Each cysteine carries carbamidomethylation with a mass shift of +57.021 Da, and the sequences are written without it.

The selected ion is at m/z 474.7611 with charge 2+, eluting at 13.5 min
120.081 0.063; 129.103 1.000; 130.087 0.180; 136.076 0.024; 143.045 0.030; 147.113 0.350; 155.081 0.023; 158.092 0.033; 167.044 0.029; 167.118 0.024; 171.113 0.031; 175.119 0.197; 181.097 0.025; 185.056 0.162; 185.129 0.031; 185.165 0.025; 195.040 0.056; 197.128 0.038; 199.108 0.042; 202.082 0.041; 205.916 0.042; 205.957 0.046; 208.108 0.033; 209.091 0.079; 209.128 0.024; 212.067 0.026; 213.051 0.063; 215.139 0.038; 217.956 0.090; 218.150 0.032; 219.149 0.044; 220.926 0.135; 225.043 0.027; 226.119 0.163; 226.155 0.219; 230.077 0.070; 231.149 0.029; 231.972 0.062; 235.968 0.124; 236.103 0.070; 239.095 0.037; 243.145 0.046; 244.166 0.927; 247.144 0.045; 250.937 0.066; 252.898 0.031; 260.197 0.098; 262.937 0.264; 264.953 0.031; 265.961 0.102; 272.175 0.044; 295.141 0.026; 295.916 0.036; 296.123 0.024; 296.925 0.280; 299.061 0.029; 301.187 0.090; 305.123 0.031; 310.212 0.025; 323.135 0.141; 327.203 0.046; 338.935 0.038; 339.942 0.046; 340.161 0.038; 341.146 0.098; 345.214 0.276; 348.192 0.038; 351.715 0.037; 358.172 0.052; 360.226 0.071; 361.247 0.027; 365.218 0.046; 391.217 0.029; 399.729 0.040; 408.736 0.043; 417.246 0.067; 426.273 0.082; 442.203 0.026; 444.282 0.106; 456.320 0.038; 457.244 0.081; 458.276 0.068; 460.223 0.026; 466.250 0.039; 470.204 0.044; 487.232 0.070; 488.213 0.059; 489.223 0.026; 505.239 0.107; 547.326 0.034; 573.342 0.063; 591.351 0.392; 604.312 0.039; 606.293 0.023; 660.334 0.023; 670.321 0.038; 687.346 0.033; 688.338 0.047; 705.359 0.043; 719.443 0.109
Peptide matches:
#1 DNKFVTPK 0.99
PTMs: none | Precursor error: +0.0 ppm | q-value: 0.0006 | Neutral mass: 947.508 Da | Residues the ladder does not order: none
Ions assigned:
ion	m/z
y(1)-H2O	129.103
y(2)	244.166
y(5)	591.351
y(1)	147.113
y(3)	345.214
y(2)-H2O	226.155
y(1)-NH3	130.087
y(6)	719.443
b(4)	505.239
y(4)	444.282
b(3)-NH3	341.146
y(4)-H2O	426.273
y(6)^2+	360.226
b(2)	230.077
b(4)-H2O	487.232
y(7)^2+	417.246
y(5)-H2O	573.342
b(2)-NH3	213.051
Imm-F	120.081
b(4)-NH3	488.213
b(3)	358.172
b(6)-NH3	688.338
int. NK	243.145
y(3)-H2O	327.203
int. FV	247.144
int. FV-CO	219.149
y(7)-NH3^2+	408.736
b(6)	705.359
int. TP	199.108
a(2)	202.082
prec-NH3^2+	466.250
b(5)	604.312
int. FVT	348.192
b(3)-H2O	340.161
y(6)-NH3^2+	351.715
b(6)-H2O	687.346
int. TP-CO	171.113
b(2)-H2O	212.067
int. TP-H2O	181.097

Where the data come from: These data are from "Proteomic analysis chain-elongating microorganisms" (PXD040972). Sample conditions: organism: Clostridium kluyveri-dominated enrichment culture; material: cell pellet; medium: mineral medium. Protease used: trypsin. Spectra from Q Exactive, fragmentation method HCD.